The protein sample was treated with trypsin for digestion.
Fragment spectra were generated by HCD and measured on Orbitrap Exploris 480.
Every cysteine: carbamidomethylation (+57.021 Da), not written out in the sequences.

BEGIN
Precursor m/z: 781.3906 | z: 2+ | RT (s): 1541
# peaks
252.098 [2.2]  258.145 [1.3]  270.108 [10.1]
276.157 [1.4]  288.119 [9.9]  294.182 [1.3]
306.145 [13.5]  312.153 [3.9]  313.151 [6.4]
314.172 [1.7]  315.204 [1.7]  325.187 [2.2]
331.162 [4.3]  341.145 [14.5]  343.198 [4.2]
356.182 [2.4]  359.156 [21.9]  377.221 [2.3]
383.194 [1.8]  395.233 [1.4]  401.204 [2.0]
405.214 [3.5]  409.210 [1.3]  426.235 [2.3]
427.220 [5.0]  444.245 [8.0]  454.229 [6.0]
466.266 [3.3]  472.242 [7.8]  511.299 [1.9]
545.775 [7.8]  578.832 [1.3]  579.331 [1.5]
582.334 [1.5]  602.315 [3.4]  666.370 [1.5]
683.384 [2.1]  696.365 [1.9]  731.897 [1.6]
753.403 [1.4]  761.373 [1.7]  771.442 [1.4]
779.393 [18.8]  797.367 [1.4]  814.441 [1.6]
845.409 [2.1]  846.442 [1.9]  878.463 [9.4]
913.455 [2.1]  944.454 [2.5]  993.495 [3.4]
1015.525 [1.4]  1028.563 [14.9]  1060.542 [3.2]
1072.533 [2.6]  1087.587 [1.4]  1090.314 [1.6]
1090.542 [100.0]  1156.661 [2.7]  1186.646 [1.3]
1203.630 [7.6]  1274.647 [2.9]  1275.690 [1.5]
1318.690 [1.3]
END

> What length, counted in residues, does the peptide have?
Number of residues: 15.

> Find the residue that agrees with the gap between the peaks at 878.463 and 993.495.
The peaks are 115.032 apart, matching aspartate (D) with residue mass 115.027.

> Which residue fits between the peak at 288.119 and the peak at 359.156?
A residue mass of 71.037, that of alanine (A), matches the observed gap of 71.037.

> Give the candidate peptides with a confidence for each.
ESAALPDVPTDATFK
Match probability: 99%

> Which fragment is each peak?
y2 +FK (294.182), y3 +T (395.233), y4 +A (466.266), y7 +PTD (779.393), y8 +V (878.463), y9 +D (993.495), y10 +P (1090.542), y10^2 (545.775), y11 +L (1203.630), y11^2 (602.315), b3 +ESA (288.119), b4 +A (359.156), b5 +L (472.242), y3-H2O (377.221), y10-H2O (1072.533), b3-H2O (270.108), b4-H2O (341.145), b5-H2O (454.229), a4 (331.162), a5 (444.245), internal SAAL (343.198), internal PDVP (409.210)